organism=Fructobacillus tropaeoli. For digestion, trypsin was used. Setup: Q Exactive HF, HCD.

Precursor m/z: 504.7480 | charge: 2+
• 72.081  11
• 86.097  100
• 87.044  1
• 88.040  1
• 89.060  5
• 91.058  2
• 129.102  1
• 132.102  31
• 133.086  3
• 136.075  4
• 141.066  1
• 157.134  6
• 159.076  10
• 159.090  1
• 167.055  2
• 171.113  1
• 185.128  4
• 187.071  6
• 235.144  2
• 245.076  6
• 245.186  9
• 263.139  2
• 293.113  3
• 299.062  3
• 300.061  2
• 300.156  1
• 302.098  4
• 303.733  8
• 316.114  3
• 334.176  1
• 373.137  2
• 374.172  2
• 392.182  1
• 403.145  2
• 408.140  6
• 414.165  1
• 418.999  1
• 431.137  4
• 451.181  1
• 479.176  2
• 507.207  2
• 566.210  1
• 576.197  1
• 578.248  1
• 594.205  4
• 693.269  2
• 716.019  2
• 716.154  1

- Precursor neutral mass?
  1007.481 Da, from (m/z − 1.00728) × 2.

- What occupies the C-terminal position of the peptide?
  Leucine or isoleucine [L/I].

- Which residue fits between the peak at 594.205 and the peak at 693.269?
  The separation is 99.064, consistent with valine (V) at residue mass 99.068.

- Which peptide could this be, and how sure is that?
  DADEYVALL
Posterior probability: 99%

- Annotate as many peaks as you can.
  - 72.081: immonium V
- 86.097: immonium L/I
- 88.040: a1
- 132.102: y1
- 136.075: immonium Y
- 157.134: internal AL-28
- 159.076: a2
- 171.113: internal VA
- 185.128: internal AL
- 187.071: b2
- 235.144: internal YV-28
- 245.076: internal DE
- 245.186: y2
- 263.139: internal YV
- 293.113: internal EY
- 302.098: b3
- 316.114: internal ADE
- 334.176: internal YVA
- 374.172: internal EYV-18
- 392.182: internal EYV
- 403.145: a4
- 408.140: internal DEY
- 431.137: b4
- 479.176: internal ADEY
- 507.207: internal DEYV
- 566.210: a5
- 576.197: b5-18
- 594.205: b5
- 693.269: b6

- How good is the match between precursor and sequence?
  We calculate m/z 504.7478, so the error is +0.3 ppm.

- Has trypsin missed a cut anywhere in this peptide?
  No, none.

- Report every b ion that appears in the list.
  b2, b3, b4, b5 and b6.